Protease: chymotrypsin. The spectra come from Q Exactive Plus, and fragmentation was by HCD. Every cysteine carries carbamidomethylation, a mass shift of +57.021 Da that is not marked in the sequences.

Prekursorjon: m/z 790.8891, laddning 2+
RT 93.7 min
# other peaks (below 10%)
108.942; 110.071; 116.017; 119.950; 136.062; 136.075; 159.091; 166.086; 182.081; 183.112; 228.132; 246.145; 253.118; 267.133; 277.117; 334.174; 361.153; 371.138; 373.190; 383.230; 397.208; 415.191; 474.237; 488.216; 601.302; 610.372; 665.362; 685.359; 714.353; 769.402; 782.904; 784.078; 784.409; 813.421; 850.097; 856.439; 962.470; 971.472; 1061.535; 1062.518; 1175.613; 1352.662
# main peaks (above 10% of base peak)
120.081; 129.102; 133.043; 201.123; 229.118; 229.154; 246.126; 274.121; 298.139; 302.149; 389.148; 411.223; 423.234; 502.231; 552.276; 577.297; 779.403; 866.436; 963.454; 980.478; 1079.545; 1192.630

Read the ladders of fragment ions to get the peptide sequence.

The precursor ion (m/z 790.8891, charge 2+) has a neutral mass of 1579.764 Da.

Beginning at water plus a proton (19.018), read the y ions from the C-terminus:
y1 166.086: +147.068 = F
y2 267.133: +101.047 = T
y3 423.234: +156.101 = R
y4 552.276: +129.042 = E
y5 665.362: +113.086 = L/I
y6 779.403: +114.041 = N
y7 866.436: +87.033 = S
y8 980.478: +114.042 = N
y9 1079.545: +99.067 = V
y10 1192.630: +113.085 = L/I
y11 1352.662: +160.032 = C(+57.02)
The whole peptide (MH+) lies 228.11 above the last y ion, matching a gap that may be D + L/I, or E + V, or M + P (this step gives no order)

In the b series, reading runs from the N-terminus and begins at a proton (1.007):
b2 229.118: +228.111 = a gap that may be D + L/I, or E + V, or M + P (this step gives no order)
b3 389.148: +160.030 = C(+57.02)
b4 502.231: +113.083 = L/I
b5 601.302: +99.071 = V

So far the sequence reads (228.111 Da)CLVNSNLERTF, with masses in place of the unread parts. I and L are not distinguished.

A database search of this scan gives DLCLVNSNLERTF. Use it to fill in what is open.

DL accounts for the 228.111 gap (calc. 228.111).
Calculated mass 1579.766 Da; observed 1579.764 Da.

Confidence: very strong
Marked peaks: {"y1+": 166.086, "y2+": 267.133, "y3+": 423.234, "y4+": 552.276, "y5+": 665.362, "y6+": 779.403, "y7+": 866.436, "y8+": 980.478, "y9+": 1079.545, "y10+": 1192.630, "y11+": 1352.662, "b2+": 229.118, "b3+": 389.148, "b4+": 502.231, "b5+": 601.302, "y8-H2O+": 962.470, "y8-NH3+": 963.454, "y9-H2O+": 1061.535, "y9-NH3+": 1062.518, "y10-NH3+": 1175.613, "b3-H2O+": 371.138, "a2+": 201.123, "a3+": 361.153, "a4+": 474.237, "int. NL": 228.132, "int. LC-CO": 246.126, "int. LC": 274.121, "int. CLV": 373.190, "int. VNSN": 415.191, "immonium F": 120.081, "immonium C(cam)": 133.043}